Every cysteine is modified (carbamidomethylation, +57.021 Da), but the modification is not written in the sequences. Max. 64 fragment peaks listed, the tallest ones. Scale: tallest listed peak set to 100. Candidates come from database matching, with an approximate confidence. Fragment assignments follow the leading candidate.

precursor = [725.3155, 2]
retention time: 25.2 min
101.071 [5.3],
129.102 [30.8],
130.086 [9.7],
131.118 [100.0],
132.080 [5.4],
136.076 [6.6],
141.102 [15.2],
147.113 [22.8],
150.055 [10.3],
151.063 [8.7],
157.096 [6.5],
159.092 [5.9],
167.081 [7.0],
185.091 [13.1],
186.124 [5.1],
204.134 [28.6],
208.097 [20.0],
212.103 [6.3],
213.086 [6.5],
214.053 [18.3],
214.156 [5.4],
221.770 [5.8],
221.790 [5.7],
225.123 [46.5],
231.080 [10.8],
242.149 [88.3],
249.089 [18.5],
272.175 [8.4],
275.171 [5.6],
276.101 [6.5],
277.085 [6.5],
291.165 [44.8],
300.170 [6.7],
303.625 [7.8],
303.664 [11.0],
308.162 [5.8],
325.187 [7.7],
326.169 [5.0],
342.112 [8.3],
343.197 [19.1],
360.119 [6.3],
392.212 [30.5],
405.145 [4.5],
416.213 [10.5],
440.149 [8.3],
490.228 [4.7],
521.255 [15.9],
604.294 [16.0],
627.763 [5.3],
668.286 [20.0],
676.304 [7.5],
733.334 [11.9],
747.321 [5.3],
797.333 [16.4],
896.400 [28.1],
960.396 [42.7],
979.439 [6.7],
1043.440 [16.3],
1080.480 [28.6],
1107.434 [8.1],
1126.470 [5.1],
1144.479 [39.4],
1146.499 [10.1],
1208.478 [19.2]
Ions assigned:
* 101.071 = immonium Q
* 129.102 = y1-H2O
* 130.086 = y1-NH3
* 136.076 = immonium Y
* 147.113 = y1
* 186.124 = y2-H2O
* 204.134 = y2
* 214.156 = a2
* 225.123 = b2-NH3
* 231.080 = int TM[Oxidation]-H2O
* 242.149 = b2
* 249.089 = int TM[Oxidation]
* 277.085 = int EM[Oxidation]
* 291.165 = y3
* 325.187 = b3-H2O
* 326.169 = b3-NH3
* 343.197 = b3
* 392.212 = y4
* 440.149 = int M[Oxidation]YE
* 490.228 = b4
* 521.255 = y5
* 604.294 = y6-CH4SO
* 668.286 = y6
* 733.334 = y7-CH4SO
* 797.333 = y7
* 896.400 = y8-CH4SO
* 960.396 = y8
* 1107.434 = y9
* 1144.479 = y10-CH4SO
* 1208.478 = y10
Best candidate: LQTM[Oxidation]YEM[Oxidation]ETSGK
Reliability: very high
Close rivals: none in contention
Calculated monoisotopic mass: 1448.6163 Da | Mass error: +0.1 ppm | Matched intensity: 61% | Residues whose order the peaks leave open: L1-Q2

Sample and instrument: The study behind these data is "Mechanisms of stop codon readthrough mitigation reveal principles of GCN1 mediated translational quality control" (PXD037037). The study covers Caenorhabditis elegans and Homo sapiens. Digest: trypsin. MS2 spectra: HCD, acquired on Q Exactive HF.